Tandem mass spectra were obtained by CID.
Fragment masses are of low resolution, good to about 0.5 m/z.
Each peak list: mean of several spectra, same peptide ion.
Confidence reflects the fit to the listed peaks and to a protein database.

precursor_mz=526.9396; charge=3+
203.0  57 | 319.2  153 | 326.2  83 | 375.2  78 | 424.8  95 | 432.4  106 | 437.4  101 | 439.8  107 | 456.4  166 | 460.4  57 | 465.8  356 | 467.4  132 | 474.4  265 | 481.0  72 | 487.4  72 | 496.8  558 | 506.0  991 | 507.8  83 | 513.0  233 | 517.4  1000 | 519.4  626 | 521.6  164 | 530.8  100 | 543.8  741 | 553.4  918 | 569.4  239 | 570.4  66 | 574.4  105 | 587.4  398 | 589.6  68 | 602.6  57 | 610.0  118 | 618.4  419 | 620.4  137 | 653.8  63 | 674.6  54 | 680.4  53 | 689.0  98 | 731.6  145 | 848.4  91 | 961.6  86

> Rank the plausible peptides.
SDASILGGM(+15.99)IVSIGDK (99%)

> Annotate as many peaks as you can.
  203.0 b2
  319.2 y3
  424.8 b9++
  432.4 y4
  439.8 y8++
  456.4 b5-H2O
  474.4 b5
  496.8 y10++
  519.4 y5
  530.8 b11++
  553.4 y11++
  569.4 b6-H2O
  570.4 b6-H2O iso1
  574.4 b12++
  587.4 b6
  610.0 y12++
  618.4 y6
  653.8 y13++
  689.0 y14++
  731.6 y7
  848.4 b9
  961.6 b10